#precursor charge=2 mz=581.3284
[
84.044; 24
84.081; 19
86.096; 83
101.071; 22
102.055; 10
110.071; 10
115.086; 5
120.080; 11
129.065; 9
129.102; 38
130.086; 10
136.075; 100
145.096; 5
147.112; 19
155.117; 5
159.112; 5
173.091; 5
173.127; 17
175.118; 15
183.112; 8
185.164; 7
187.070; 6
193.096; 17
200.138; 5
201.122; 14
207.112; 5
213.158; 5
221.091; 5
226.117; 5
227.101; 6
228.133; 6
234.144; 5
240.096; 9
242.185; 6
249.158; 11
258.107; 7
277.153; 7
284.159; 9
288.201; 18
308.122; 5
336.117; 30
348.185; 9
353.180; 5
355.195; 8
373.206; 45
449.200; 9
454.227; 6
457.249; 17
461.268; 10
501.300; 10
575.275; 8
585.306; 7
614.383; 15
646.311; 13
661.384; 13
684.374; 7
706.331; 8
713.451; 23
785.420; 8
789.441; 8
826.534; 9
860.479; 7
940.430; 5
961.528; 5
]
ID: GDYLVLKPEK
Confidence in the match: 0.99
Modifications: none
Error: -1.6 ppm
Matched intensity: 59%
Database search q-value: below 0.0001
Protein: L-2-hydroxyglutarate dehydrogenase, mitochondrial (L2HGDH, A0A671X3U8)
Location: 292-301
Residues whose order the peaks leave open: G1-Y3, P8-E9
Ion assignments: imm Y 136.075, imm L/I 86.096, y3 373.206, y1-18 129.102, b3 336.117, imm E-18 84.044, y6 713.451, imm K-17 84.081, y1 147.112, y5 614.383, int. YL-28 249.158, y1-17 130.086, imm E 102.055, y4 501.300, b4 449.200, y7 826.534, y3-18 355.195, b7 789.441, int. LV-28 185.164, int. YL 277.153, int. PE 227.101, int. LK 242.185, int. LV 213.158, a3 308.122

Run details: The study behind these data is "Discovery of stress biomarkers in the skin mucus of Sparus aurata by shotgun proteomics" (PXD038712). The sample is from Sparus aurata. Experimental condition: material: skin mucus; treatment: hypoxia. The peptides result from digestion with trypsin. Instrument for these spectra: Q Exactive.